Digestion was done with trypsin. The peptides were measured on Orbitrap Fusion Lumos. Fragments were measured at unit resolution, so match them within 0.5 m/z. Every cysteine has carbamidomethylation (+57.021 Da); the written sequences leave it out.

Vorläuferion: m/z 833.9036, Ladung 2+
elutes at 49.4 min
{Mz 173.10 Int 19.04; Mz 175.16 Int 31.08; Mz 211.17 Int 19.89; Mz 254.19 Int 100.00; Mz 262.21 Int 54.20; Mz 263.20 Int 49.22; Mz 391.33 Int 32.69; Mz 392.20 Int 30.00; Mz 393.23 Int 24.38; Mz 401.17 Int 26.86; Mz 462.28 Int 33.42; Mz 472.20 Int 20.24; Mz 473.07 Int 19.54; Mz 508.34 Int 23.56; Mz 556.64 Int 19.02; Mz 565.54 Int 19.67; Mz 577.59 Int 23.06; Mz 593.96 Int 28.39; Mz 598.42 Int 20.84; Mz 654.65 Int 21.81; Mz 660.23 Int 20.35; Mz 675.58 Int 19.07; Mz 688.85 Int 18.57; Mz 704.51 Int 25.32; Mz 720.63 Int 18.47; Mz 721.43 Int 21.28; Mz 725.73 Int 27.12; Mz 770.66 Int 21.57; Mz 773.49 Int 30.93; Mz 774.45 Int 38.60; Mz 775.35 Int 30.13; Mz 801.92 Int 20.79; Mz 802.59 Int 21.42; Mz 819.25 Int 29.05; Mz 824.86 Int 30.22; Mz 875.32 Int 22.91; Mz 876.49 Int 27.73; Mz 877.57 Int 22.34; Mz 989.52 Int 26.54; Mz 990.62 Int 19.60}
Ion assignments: 173.10 [b2], 175.16 [y1], 262.21 [y2], 391.33 [y3], 462.28 [y4], 704.51 [y6], 773.49 [b7-H2O], 824.86 [parent-H2O²⁺], 876.49 [y8]
Assignment: ATLEM[Oxidation]QTTAELAESR
Assignment confidence: 99%
Formula: C67H115N19O28S
Theoretical neutral mass: 1665.7880 Da
Error: +2.8 ppm
Intensity explained: 26%
Backbone bonds with an ion: 7 of 14
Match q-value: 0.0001